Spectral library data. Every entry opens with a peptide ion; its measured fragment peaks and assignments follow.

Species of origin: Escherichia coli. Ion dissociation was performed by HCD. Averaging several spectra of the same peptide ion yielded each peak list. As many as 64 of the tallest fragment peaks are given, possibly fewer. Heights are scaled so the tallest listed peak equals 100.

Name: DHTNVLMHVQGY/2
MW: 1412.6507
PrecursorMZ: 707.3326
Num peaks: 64
101.0713 6 Imm-Q
110.0715 70 Imm-H
124.4092 6
124.4466 6
124.4971 15
124.5036 11
124.5093 7
124.5154 18
124.5246 19
124.5323 12
124.5386 7
124.5432 18
124.5533 11
124.5617 8
136.0755 12 Imm-Y
159.0916 10
170.0597 14
175.1187 9
182.0810 17 y1
197.1283 8
209.1390 5 internal HV-CO
225.0979 19 a2
228.1341 13 internal VQ
235.0821 7 b2-H2O
236.0664 14
237.1344 10 internal HV
244.1651 5
249.0980 17
253.0928 100 b2
266.1243 30
269.1062 6 internal MH
272.1603 5
301.7862 17
336.1298 11 b3-H2O
343.1973 5
347.1820 16
348.1660 11
349.1500 21 y3-H2O
350.1337 7 y3-NH3
354.1402 15 b3
365.1930 64 internal HVQ
367.1602 10 y3
368.1734 6 internal MHV
382.1903 5 internal LMH
450.1726 5 b4-H2O
468.1822 9 b4
474.7216 7 b8++
498.0973 6
567.2517 15 b5
603.2872 14 y5
609.3153 12
614.8053 6
680.3338 14 b6
771.4355 11
793.3658 9 b7-H2O
795.4173 7
811.3754 19 b7
844.4431 10
920.4400 5 a8
948.4328 9 b8
971.5484 8
1131.5514 8
1161.5712 8 y10
1228.6049 7
Confidence: 99%

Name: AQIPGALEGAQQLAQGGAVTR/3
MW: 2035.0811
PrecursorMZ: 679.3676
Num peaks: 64
147.1140 8
155.0826 7
173.0936 21
173.1300 9
175.1205 14 y1
183.0780 19 b2-NH3
183.1507 8
187.1453 13
200.1046 100 b2
205.1200 12
217.1362 12
226.1204 37 internal PGA
230.1153 19
233.0972 14
233.1668 9
244.1312 9
245.1316 15
261.0930 22
276.1676 7 y2
283.1787 13
304.1317 17
323.1744 10
340.1640 17
363.1803 8
385.2183 8
417.2154 8
419.1945 27
451.2712 8
453.2489 14
468.2484 15 internal PGALE
503.3001 9 y5
527.2868 18
528.2761 12
560.3198 40 y6
578.8308 8
579.3339 16
596.3084 7
607.8309 12
616.8345 15
628.3042 9
671.3538 7 y7-NH3
672.3588 11
673.3499 10
682.3548 13
688.3796 37 y7
704.4147 51
724.3694 11
733.4044 7
755.8919 8
759.4167 50 y8
790.4267 18
838.4417 21
851.4736 8
852.4314 20
861.4656 22
862.4658 26 y18++
872.5074 19 y9
877.9588 7
932.5473 7
1000.5616 12 y10
1036.5544 7 b11
1128.6226 15 y11
1164.6110 7 b12
1256.6820 11 y13
Confidence: 99%

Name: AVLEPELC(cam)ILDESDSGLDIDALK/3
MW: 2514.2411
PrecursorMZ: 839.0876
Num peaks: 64
101.0706 15
102.0548 33 Imm-E
110.0712 45
120.0809 72
129.1027 48 y1-H2O
130.0863 23 y1-NH3
133.0429 32 Imm-C(cam)
136.0758 51
141.1022 16
143.1184 80 a2
147.1131 53 y1
157.1333 17
159.1129 14
169.0972 20
169.1337 14
171.1129 100 b2
173.1292 22
175.1193 81
183.1135 17
183.1493 46
185.1281 18
185.1641 22
187.1444 30
193.0972 21
197.1285 17
199.1075 28
199.1805 20
201.0872 23
201.1246 36
211.1446 34
213.1604 16
215.1401 39
217.0817 20
227.1759 14
245.0774 34
246.1268 22
258.1456 15 internal SGL
260.1964 20 y2
284.1988 37 b3
288.2034 19
328.1660 17
331.2344 18 y3
344.1448 18 internal DID
356.1604 19
409.2115 22
413.2407 22 b4
415.1843 17 internal DIDA
446.2601 38 y4
472.2206 16
500.2207 40 internal PELC(cam)
559.3477 26 y5
672.3199 17
674.3730 28 y6
774.3912 20
787.4693 18 y7
830.4092 18
844.4808 29 y8
895.4158 19
926.4385 15
931.5168 29 y9
959.4993 14
1111.5288 15
1128.5674 20
1775.8954 14
Confidence: 99%